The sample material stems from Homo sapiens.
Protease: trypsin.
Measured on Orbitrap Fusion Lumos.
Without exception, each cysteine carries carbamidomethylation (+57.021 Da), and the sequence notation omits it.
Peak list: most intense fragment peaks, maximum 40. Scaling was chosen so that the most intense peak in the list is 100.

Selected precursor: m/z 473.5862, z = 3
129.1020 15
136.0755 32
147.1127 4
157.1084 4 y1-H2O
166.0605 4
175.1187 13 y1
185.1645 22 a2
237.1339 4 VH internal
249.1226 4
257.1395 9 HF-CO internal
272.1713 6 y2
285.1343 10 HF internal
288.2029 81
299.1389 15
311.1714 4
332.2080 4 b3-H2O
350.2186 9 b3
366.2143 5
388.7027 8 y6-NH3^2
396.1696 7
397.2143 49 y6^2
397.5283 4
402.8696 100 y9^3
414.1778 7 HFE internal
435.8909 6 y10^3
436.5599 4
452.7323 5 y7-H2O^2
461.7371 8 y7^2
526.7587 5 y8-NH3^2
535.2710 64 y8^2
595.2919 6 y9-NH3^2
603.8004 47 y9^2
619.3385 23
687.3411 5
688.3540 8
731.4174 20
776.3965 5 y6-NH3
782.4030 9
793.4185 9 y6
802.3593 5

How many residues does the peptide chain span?
11 residues long.

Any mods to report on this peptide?
No, none to report.

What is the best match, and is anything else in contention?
{"LVHFEPHMRPR": "99%"}